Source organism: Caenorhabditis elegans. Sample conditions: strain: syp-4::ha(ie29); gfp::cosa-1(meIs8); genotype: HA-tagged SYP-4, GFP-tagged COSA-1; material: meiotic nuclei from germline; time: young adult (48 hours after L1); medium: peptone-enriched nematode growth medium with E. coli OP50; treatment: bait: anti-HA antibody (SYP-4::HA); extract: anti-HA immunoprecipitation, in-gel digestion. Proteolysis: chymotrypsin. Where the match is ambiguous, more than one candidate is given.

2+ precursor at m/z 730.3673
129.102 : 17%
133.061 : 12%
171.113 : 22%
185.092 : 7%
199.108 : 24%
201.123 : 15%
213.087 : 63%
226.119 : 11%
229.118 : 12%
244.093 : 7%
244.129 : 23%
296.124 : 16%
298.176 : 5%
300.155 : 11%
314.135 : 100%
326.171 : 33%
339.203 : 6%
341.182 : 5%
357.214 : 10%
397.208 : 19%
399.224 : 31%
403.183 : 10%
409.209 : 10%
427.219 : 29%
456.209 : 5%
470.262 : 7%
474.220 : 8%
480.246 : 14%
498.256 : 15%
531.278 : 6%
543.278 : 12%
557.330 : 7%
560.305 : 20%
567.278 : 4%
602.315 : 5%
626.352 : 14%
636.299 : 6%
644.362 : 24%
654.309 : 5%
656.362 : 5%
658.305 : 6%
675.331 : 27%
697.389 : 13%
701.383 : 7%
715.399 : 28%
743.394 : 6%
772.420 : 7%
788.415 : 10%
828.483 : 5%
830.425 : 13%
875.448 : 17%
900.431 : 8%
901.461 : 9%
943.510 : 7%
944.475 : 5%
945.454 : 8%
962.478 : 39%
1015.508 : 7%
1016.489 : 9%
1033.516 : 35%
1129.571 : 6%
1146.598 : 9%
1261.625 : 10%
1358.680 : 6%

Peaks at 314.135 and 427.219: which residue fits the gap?
Delta = 113.084; match: leucine or isoleucine (L/I) (residue mass 113.084).

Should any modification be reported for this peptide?
No, nothing to report.

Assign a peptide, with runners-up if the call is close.
TPDLASSIDKLGEN (confidence 0.99)

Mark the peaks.
133.06  y1
171.11  a2
185.09  int PD-CO
199.11  b2
201.12  int SI
213.09  int PD
229.12  int DL
244.09  y2-H2O
244.13  int DK
296.12  b3-H2O
300.16  int DLA
314.14  b3
326.17  int PDL
357.21  int IDK
397.21  int PDLA
399.22  a4
403.18  int SSID
409.21  b4-H2O
427.22  b4
470.26  a5
480.25  b5-H2O
498.26  b5
543.28  y5-NH3
560.31  y5
567.28  b6-H2O
654.31  b7-H2O
658.31  y6-NH3
675.33  y6
788.42  y7
875.45  y8
900.43  b9
944.48  y9-H2O
945.45  y9-NH3
962.48  y9
1015.51  y10-H2O
1016.49  y10-NH3
1033.52  y10
1129.57  y11-NH3
1146.60  y11
1261.63  y12
1358.68  y13

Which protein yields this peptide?
Probable aconitate hydratase, mitochondrial (aco-2, P34455), residues 351 to 364.

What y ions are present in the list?
y1, y5, y6, y7, y8, y9, y10, y11, y12 and y13.